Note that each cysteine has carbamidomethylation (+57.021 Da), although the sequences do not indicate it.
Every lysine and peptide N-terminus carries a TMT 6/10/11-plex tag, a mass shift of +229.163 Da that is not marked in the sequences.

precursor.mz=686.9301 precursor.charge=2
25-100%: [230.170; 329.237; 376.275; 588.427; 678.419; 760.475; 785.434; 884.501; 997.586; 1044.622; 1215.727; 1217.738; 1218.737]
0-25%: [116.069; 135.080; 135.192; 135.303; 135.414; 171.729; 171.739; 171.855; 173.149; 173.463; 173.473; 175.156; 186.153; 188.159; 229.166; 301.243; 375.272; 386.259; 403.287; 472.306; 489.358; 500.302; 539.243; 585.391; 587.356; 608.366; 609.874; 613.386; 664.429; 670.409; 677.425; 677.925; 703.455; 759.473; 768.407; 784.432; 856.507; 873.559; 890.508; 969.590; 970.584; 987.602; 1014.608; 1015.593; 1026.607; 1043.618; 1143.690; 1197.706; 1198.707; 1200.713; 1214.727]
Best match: VGNLGDVIK
Probability correct: 0.99
Modified residues: only the fixed ones; Elemental formula: C56[13C]8H111N13[15N]2O17; Calculated monoisotopic mass: 1371.8491 Da; Precursor mass error: -2.5 ppm; Source protein: 60S ribosomal protein L22-like protein (CTHT_0052850, G0SDS8); Position in protein: 53-61; Organism: Chaetomium thermophilum; Measured neutral mass: 1371.846 Da
Identified fragments: cleaved tag (230.170), a1 (301.243), b1 (329.237), y1 (376.275), b2 (386.259), a3 (472.306), y2 (489.358), b3 (500.302), a4 (585.391), y3 (588.427), b4 (613.386), b5 (670.409), precursor-H2O²⁺ (677.925), precursor-NH3²⁺ (678.419), y4 (703.455), y5 (760.475), b6-NH3 (768.407), b6 (785.434), a7 (856.507), y6 (873.559), b7 (884.501), y7-H2O (969.590), y7-NH3 (970.584), y7 (987.602), b8 (997.586), y8-H2O (1026.607), y8 (1044.622)

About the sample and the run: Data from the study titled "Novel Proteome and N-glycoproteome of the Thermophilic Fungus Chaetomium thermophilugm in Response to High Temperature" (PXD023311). Taxon: Thermochaetoides thermophila. Sample conditions: strain: CGMCC 3.17990; material: mycelium; medium: CCM medium; time: 3 days growth; temperature: 30, 50 and 55 °C mixed in one TMT set; fraction: 11. Digestion: trypsin. Instrument and fragmentation method: Q Exactive Plus, HCD.